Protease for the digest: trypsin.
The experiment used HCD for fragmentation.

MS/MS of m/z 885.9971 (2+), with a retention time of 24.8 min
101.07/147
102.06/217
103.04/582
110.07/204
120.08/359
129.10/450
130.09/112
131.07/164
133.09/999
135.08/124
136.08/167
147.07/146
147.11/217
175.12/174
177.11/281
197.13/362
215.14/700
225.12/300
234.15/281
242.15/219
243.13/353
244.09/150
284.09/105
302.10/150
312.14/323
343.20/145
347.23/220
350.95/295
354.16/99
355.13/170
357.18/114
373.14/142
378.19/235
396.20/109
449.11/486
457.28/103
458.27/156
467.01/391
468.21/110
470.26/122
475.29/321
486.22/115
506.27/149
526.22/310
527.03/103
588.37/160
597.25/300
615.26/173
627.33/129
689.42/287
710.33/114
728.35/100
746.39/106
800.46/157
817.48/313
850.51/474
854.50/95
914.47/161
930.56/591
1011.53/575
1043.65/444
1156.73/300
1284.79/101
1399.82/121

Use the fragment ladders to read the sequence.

Precursor (2+) at m/z 885.9971: neutral mass 1769.980 Da.

y ions, from the C-terminus, starting at water plus a proton (19.018):
y1 147.11: +128.09 = K
y2 234.15: +87.04 = S
y3 347.23: +113.08 = L/I
y4 475.29: +128.06 = Q
y5 588.37: +113.08 = L/I
y6 689.42: +101.05 = T
y7 817.48: +128.06 = Q
y8 930.56: +113.08 = L/I
y9 1043.65: +113.09 = L/I
y10 1156.73: +113.08 = L/I
y? 1284.79: +128.06 = maybe Q, or A + G; order not shown
y? 1399.82: +115.03 = D
Step from the final y ion to the whole peptide (MH+): 371.17 = a gap (residues unknown)

b series, reading in from the N-terminus, initial value a proton (1.007):
b2 243.13: +242.12 = maybe E + L/I, or K + N; order not shown
b? 615.26: +372.13 = a gap (residues unknown)
b? 728.35: +113.09 = L/I

Across the two ladders, b 243.13 to the complement of y 1399.82: 129.04 = E

The steps fix [gap 242.12]ED[gap 128.06]LLLQTLQLSK, where a mass stands for residues that they leave open. L is written for L/I.

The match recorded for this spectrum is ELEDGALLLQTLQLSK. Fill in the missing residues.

242.12 Da is EL, whose residues add up to 242.127.
128.06 Da is GA, whose residues add up to 128.059.
Total: 1769.977 Da calculated, 1769.980 Da from the precursor.

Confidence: 0.99
Ion assignments: {"y1 +K": 147.11, "y2 +S": 234.15, "y3 +L": 347.23, "y4 +Q": 475.29, "y5 +L": 588.37, "y6 +T": 689.42, "y7 +Q": 817.48, "y8 +L": 930.56, "y9 +L": 1043.65, "y10 +L": 1156.73, "y12 +GA": 1284.79, "y13 +D": 1399.82, "b2 +EL": 243.13, "b6": 615.26, "b7 +L": 728.35, "y1-H2O": 129.10, "y1-NH3": 130.09, "y4-H2O": 457.28, "y7-NH3": 800.46, "b2-H2O": 225.12, "b3-H2O": 354.16, "b5-H2O": 526.22, "b6-H2O": 597.25, "b7-H2O": 710.33, "a1": 102.06, "a2": 215.14, "internal-LQ": 242.15, "internal-DGA": 244.09, "internal-EDG-H2O": 284.09, "internal-EDG": 302.10, "internal-LQT": 343.20, "internal-DGAL": 357.18, "internal-EDGA": 373.14, "imm(Q)": 101.07}